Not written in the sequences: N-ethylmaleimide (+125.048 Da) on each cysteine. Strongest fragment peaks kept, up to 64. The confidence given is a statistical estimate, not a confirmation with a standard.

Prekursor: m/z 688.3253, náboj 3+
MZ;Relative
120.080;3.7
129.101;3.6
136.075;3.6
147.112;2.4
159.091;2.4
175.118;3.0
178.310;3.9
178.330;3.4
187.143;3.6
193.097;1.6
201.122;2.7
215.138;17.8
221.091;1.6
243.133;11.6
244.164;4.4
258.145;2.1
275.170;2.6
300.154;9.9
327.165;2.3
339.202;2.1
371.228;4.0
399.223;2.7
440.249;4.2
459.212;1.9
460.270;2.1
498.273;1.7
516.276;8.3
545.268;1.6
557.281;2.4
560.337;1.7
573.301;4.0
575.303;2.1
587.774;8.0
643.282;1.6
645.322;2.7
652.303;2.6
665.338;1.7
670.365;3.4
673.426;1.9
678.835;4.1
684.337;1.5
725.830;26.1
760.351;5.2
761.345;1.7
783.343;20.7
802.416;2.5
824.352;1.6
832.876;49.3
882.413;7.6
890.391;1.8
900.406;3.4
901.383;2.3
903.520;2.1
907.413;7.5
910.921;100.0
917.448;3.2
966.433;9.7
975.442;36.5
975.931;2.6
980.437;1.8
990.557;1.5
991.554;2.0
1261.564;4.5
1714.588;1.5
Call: IEGVVDFEWAPMNDRER
Reliability: 99%
Mods: none; Elemental formula: C90H135N25O29S; Precursor mass error: -1.8 ppm; Explained intensity: 72%; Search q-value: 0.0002; Protein: Eukaryotic translation initiation factor 3 subunit B (PRT1, A0A0K3CEB3); Protein positions: 336-352; Precursor neutral mass: 2061.954 Da; Residues the ladder does not order: F7-E8, W9-A10, P11-E16
Identified fragments:
- 910.921: y15++
- 832.876: y13++
- 975.442: y16++
- 725.830: y11++
- 783.343: y12++
- 215.138: a2
- 243.133: b2
- 300.154: b3
- 966.433: y16-H2O++
- 587.774: y9++
- 882.413: y14++
- 371.228: a4
- 120.080: Imm-F
- 900.406: y7-NH3
- 175.118: y1
- 399.223: b4
- 557.281: y4-H2O
- 159.091: Imm-W
- 459.212: y7++

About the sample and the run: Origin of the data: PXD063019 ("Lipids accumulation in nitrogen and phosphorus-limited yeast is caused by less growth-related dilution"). The study covers Yarrowia lipolytica and Rhodotorula toruloides. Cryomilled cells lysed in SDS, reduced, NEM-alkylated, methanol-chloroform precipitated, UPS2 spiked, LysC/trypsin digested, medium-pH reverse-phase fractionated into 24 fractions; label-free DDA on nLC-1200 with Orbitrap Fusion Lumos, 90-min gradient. Experimental condition: strain: IFO0880; material: cells; method: label-free data-dependent acquisition, Orbitrap Fusion Lumos. Proteolysis: trypsin. Fragmentation | HCD.